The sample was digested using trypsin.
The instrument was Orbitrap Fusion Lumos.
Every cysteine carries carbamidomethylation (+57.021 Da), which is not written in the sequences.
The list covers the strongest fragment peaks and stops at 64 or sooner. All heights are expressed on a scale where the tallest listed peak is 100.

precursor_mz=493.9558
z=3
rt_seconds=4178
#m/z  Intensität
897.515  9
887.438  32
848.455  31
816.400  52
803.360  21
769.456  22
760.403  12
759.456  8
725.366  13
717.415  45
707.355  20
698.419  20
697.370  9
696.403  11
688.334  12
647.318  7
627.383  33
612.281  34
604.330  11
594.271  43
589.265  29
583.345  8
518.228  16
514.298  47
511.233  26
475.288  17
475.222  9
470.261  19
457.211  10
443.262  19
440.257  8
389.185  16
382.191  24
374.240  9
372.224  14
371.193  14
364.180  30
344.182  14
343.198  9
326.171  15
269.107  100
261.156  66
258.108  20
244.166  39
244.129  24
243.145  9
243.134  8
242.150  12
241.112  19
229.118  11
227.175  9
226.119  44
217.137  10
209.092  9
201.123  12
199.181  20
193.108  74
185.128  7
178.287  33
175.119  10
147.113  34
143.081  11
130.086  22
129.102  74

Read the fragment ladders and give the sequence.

The precursor's neutral mass is 1478.846 Da, given m/z 493.9558 and charge 3+.

y ladder, starting at 19.018 for water plus a proton, read from the C-terminus:
y1 147.113: +128.095 = K
y2 244.166: +97.053 = P
y? 372.224: +128.058 = a gap, perhaps Q, or A + G
y? 443.262: +71.038 = A
y? 514.298: +71.036 = A
y? 627.383: +113.085 = L/I
y? 698.419: +71.036 = A
y? 769.456: +71.037 = A
y? 897.515: +128.059 = Q
MH+ exceeds the last y ion by 582.34, corresponding to an unread stretch

b ladder as read from the N-terminus, with a proton (1.007) as the base:
b2 143.081: +142.074 = maybe A + A
b3 258.108: +115.027 = D
b4 371.193: +113.085 = L/I
b5 470.261: +99.068 = V
b6 583.345: +113.084 = L/I

Partial sequence: [gap 142.074]DLVLQAALAA[gap 128.058]PK. L is written for L/I.

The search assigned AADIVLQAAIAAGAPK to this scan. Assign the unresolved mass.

AA accounts for the 142.074 gap (calc. 142.074).
GA accounts for the 128.058 gap (calc. 128.059).
Calculated mass 1478.846 Da; observed 1478.846 Da.

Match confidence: very strong
Assignments:
* 129.102 = y1-H2O
* 130.086 = y1-NH3
* 143.081 = b2
* 147.113 = y1
* 226.119 = internal GAP
* 244.166 = y2
* 258.108 = b3
* 343.198 = a4
* 371.193 = b4
* 372.224 = y4
* 443.262 = y5
* 470.261 = b5
* 514.298 = y6
* 583.345 = b6
* 627.383 = y7
* 696.403 = y15-NH3(2+)
* 698.419 = y8
* 769.456 = y9
* 897.515 = y10